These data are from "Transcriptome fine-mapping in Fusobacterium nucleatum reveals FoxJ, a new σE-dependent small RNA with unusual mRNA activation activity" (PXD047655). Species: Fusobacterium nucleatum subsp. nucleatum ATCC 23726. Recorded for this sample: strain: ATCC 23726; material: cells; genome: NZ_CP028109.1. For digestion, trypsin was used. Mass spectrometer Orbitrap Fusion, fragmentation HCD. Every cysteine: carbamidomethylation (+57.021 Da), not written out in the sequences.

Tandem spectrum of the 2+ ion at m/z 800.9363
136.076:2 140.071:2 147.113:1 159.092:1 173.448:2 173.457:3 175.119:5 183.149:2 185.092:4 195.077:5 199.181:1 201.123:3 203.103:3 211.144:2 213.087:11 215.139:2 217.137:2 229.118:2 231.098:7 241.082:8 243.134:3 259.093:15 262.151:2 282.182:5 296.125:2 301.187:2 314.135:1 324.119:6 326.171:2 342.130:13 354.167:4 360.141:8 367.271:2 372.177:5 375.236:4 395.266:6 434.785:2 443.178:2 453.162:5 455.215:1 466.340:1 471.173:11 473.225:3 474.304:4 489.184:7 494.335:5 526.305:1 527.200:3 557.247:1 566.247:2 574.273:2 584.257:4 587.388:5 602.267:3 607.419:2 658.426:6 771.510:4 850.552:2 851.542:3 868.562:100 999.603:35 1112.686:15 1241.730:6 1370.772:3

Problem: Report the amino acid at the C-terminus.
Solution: Arginine, i.e. R.

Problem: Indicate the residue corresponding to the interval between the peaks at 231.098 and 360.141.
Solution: Difference 129.043, in line with glutamate (E) (residue mass 129.043).

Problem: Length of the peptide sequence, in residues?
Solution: A total of 14 residues.

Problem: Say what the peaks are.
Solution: 175.12 y1; 262.15 y2; 375.24 y3; 474.30 y4; 587.39 y5; 658.43 y6; 771.51 y7; 868.56 y8; 434.79 y8++; 999.60 y9; 1112.69 y10; 1241.73 y11; 1370.77 y12; 231.10 b2; 360.14 b3; 489.18 b4; 602.27 b5; 850.55 y8-H2O; 851.54 y8-NH3; 213.09 b2-H2O; 342.13 b3-H2O; 471.17 b4-H2O; 584.26 b5-H2O; 203.10 a2; 574.27 a5; 183.15 internal PL-CO; 201.12 internal LS; 211.14 internal PL; 215.14 internal EL-CO; 241.08 internal EE-H2O; 243.13 internal EL; 259.09 internal EE; 282.18 internal PLA; 354.17 internal EEL-H2O; 372.18 internal EEL; 395.27 internal PLAL; 473.23 internal TEEL; 494.34 internal PLALV; 607.42 internal PLALVL

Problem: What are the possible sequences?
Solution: ETEELMPLALVLSR, probability 99%